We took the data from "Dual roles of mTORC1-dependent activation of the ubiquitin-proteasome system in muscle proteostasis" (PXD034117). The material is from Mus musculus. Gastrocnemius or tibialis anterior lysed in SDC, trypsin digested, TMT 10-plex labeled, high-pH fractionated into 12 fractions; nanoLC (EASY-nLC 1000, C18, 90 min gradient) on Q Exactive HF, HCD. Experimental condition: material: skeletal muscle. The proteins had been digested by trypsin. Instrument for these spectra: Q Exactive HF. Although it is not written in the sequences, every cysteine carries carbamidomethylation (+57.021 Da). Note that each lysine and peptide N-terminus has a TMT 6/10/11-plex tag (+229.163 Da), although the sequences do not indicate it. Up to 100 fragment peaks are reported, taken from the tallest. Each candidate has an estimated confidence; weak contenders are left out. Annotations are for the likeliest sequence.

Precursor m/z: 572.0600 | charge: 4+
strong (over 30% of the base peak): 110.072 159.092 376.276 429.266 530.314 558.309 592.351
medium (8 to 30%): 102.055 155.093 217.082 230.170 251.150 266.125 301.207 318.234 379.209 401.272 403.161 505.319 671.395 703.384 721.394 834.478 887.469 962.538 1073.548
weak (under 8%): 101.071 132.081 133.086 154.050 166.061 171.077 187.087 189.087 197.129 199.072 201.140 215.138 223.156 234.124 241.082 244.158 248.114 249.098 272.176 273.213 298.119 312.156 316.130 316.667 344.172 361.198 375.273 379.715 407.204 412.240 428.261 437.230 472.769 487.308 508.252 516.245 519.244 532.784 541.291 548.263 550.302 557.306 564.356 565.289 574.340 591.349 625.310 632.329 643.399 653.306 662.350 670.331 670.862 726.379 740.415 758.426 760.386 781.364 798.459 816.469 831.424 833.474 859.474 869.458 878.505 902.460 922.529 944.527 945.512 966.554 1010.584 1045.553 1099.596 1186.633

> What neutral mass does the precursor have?
2284.211 Da, which is the difference m/z − 1.00728 multiplied by 4.

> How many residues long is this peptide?
The peptide has 15 residues.

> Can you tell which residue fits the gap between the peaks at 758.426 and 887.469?
Gap of 129.043 observed, consistent with residue mass 129.043 for glutamate (E).

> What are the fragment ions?
101.071 -> imm(Q), 102.055 -> imm(E), 110.072 -> imm(H), 159.092 -> imm(W), 189.087 -> internal SE-CO, 199.072 -> internal SE-H2O, 217.082 -> internal SE, 223.156 -> internal IH-CO, 230.170 -> cleaved tag, 244.158 -> y(2)-H2O^2, 251.150 -> internal IH, 266.125 -> internal HQ, 273.213 -> a(1), 298.119 -> internal EW-H2O, 301.207 -> b(1), 316.130 -> internal EW, 361.198 -> y(4)^2, 376.276 -> y(1), 379.209 -> internal IHQ, 401.272 -> a(2), 403.161 -> internal SEW, 412.240 -> b(2)-NH3, 429.266 -> b(2), 437.230 -> internal WIH, 472.769 -> y(6)-H2O^2, 487.308 -> y(2)-H2O, 505.319 -> y(2), 508.252 -> internal HQLE, 516.245 -> internal LSEW, 530.314 -> a(3), 550.302 -> y(7)^2, 558.309 -> b(3), 565.289 -> internal WIHQ, 574.340 -> y(3)-H2O, 592.351 -> y(3), 643.399 -> a(4), 662.350 -> b(9)^2, 671.395 -> b(4), 703.384 -> y(4)-H2O, 721.394 -> y(4), 726.379 -> b(10)^2, 740.415 -> b(5)-H2O, 758.426 -> b(5), 816.469 -> y(5)-H2O, 834.478 -> y(5), 859.474 -> a(6), 869.458 -> b(6)-H2O, 887.469 -> b(6), 944.527 -> y(6)-H2O, 945.512 -> y(6)-NH3, 962.538 -> y(6), 1045.553 -> a(7), 1073.548 -> b(7), 1099.596 -> y(7), 1186.633 -> b(8)

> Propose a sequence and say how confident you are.
AQELSEWIHQLESEK (confidence 99%)

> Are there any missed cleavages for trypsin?
It has none.